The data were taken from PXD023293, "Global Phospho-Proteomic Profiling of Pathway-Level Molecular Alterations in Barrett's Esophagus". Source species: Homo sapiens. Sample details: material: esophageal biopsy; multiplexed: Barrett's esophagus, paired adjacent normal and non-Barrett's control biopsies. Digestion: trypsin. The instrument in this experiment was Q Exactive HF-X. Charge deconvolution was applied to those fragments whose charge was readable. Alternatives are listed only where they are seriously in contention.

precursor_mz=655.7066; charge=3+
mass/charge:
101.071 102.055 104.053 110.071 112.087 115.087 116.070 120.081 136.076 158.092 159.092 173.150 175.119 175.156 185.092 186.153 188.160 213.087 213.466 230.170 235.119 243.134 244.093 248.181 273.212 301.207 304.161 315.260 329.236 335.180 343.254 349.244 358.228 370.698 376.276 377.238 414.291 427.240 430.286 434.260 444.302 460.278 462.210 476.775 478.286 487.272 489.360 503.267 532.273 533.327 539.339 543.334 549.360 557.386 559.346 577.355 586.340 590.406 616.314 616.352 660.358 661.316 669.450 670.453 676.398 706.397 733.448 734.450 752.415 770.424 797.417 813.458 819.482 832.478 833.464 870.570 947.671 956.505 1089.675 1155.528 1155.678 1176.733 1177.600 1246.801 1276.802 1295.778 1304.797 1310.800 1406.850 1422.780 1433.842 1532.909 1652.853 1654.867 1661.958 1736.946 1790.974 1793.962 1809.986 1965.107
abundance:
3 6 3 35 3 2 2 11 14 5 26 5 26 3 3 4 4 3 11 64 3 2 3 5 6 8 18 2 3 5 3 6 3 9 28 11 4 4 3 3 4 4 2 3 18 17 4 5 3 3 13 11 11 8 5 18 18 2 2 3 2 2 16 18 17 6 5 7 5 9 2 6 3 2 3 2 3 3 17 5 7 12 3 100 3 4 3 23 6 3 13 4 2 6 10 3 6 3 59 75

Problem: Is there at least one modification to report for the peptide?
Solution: The answer is yes: a TMT 6/10/11-plex tag on the N-terminus and a TMT 6/10/11-plex tag on K6.

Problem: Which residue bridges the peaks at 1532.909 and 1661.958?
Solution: Subtraction gives 129.049, which matches the residue mass of glutamate (E) (129.043).

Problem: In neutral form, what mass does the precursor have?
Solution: 1964.098 Da, found by subtracting 1.00728 from the m/z and multiplying the difference by 3.

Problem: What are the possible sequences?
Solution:
  (+229.16)-ALEYLK(+229.16)QEVEER | 0.99

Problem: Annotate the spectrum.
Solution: 101.07 is Q immonium, 102.06 is E immonium, 112.09 is R-NH3 immonium, 136.08 is Y immonium, 158.09 is y1-NH3, 175.12 is y1, 230.17 is tag ion, 273.21 is a1, 301.21 is b1, 304.16 is y2, 414.29 is b2, 532.27 is y4, 543.33 is b3, 661.32 is y5, 706.40 is b4, 819.48 is b5, 1176.73 is b6, 1276.80 is a7, 1304.80 is b7, 1422.78 is y9, 1433.84 is b8, 1532.91 is b9, 1661.96 is b10, 1965.11 is p

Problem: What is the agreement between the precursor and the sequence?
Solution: The calculated value is m/z 655.7068, and the resulting error is -0.2 ppm.

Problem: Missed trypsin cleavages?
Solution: 1 altogether: after K6.